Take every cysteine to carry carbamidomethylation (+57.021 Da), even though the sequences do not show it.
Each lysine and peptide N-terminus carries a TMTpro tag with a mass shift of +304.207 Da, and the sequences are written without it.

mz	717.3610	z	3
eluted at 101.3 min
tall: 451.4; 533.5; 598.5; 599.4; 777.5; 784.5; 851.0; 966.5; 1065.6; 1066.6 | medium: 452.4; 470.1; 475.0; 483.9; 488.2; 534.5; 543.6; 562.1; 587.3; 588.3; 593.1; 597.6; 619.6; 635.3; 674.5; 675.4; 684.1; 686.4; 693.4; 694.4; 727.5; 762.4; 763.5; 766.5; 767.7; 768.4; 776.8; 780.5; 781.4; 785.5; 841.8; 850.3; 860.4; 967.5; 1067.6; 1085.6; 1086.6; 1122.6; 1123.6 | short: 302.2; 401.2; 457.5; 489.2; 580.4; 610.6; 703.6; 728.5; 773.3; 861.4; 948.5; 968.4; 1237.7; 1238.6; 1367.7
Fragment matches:
y1 +K 451.4
y2 +F 598.5
y3 +E 727.5
y4 +G 784.5
y5++ +E 457.5
y7 +GD 1085.6
y7++ 543.6
y8++ +V 593.1
b3 +DCI 693.4
b4 +S 780.5
b5 +W 966.5
b6 +V 1065.6
b6++ 533.5
b7 +G 1122.6
b8 +D 1237.7
b8++ 619.6
b9++ +E 684.1
y4-H2O 766.5
b4-H2O 762.4
b5-H2O 948.5
b11++ or y11-H2O++ 776.8
y1 iso1 452.4
y2 iso1 599.4
b3 iso1 694.4
b4 iso1 781.4
y4 iso1 785.5
b8 iso1 1238.6
Candidate peptides:
- DCISWVGDEGEFK (confidence 99%)
Modified residues: only the fixed ones; Molecular formula: C83[13C]14H146N18[15N]4O30S; Monoisotopic mass: 2149.0647 Da; Precursor error: -1.6 ppm; Intensity explained: 61%; Bond coverage: 10 of 12; Protein: GA-binding protein alpha chain (GABPA, Q06546); Location: 337-349; Organism: Homo sapiens; Neutral mass: 2149.061 Da

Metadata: Sample origin: Homo sapiens. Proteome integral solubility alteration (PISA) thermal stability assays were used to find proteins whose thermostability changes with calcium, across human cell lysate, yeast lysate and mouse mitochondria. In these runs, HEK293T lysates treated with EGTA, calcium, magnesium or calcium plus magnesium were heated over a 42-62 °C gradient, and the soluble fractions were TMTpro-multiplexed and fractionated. Sample conditions: strain: HEK293T; material: cell lysate, soluble fraction after heating; treatment: thermal gradient 42-62 °C (PISA); fraction: 2. Digestion of the proteins employed trypsin. Spectra were recorded on Orbitrap Eclipse using CID fragmentation. The fragment scans are low resolution (about ±0.5 m/z).